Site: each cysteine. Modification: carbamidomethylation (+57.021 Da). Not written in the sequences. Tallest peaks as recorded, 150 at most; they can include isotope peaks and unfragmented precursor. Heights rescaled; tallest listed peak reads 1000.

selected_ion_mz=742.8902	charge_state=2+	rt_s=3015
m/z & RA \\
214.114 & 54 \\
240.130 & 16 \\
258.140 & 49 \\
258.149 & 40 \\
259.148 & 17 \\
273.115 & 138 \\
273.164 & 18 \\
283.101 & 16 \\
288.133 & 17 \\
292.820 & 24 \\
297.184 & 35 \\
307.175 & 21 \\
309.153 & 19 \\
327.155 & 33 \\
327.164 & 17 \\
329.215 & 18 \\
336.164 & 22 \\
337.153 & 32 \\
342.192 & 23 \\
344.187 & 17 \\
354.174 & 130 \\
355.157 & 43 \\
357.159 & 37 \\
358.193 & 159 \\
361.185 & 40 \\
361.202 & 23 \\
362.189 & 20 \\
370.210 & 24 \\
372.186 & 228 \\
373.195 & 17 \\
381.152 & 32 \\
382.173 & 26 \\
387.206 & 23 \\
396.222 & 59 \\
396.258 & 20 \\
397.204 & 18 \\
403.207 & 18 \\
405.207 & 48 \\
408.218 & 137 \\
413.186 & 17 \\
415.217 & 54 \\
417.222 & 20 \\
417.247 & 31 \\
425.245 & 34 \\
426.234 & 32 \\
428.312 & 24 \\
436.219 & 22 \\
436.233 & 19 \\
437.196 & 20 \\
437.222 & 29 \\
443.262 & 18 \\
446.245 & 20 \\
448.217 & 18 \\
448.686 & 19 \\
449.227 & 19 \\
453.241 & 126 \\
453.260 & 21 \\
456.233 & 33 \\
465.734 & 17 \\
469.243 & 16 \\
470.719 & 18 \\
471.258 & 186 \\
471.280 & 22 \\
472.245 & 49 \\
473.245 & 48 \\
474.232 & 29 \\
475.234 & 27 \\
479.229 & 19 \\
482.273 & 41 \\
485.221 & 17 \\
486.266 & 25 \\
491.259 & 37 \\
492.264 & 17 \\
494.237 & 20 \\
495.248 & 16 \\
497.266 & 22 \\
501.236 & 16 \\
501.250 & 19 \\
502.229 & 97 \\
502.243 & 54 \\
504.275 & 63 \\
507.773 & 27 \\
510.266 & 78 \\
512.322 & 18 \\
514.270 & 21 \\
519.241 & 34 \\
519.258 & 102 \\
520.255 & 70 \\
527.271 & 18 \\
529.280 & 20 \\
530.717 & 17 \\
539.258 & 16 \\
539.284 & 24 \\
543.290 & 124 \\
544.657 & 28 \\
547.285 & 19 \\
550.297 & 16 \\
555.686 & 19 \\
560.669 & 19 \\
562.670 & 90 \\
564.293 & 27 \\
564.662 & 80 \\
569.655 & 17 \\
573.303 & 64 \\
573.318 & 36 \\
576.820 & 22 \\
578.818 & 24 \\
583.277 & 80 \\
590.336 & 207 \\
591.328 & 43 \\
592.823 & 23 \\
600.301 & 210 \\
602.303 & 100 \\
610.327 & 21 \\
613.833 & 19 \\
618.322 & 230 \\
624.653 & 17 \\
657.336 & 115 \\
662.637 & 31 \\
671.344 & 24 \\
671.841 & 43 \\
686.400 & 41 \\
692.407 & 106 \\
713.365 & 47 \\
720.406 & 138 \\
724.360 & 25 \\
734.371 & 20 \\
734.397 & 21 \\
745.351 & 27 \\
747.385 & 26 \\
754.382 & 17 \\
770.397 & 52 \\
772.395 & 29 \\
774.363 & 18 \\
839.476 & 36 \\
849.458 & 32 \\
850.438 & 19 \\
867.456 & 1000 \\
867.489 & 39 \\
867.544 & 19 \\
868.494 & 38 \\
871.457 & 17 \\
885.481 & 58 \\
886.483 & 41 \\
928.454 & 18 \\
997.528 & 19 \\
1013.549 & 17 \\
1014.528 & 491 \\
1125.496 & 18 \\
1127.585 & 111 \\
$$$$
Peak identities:
mz,ion
358.193,y3
415.217,y4
472.245,y5
600.301,y6
770.397,y8
867.456,y9
1014.528,y10
214.114,b2
372.186,b4
471.258,b5
618.322,b6
772.395,b8
885.481,b9
1013.549,b10
1127.585,b12
397.204,y4-H2O
583.277,y6-NH3
849.458,y9-H2O
850.438,y9-NH3
354.174,b4-H2O
355.157,b4-NH3
453.241,b5-H2O
754.382,b8-H2O
443.262,a5
734.371,parent-NH3++
396.222,internal PGLQ
510.266,internal PGLQGG
886.483,b9 13C
Best hit: VNSAVFPGLQGGPLE (prob. 0.99)
Monoisotopic mass: 1483.7671 Da; Precursor error: -0.8 ppm; Intensity explained: 46%; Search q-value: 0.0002; Protein: Serine hydroxymethyltransferase (glyA, Q9A8J6); Taxon: Caulobacter vibrioides; Neutral mass: 1483.766 Da; Specificity: one end was not made by the enzyme; Stretches of unproven order: V1-N2, S3-A4, P13-E15

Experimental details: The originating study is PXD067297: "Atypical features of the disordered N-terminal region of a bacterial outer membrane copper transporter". Sampled organism(s): Caulobacter vibrioides NA1000. Conditions of this sample: strain: NA1000; medium: PYE. Enzyme: trypsin. Data acquired on timsTOF Pro.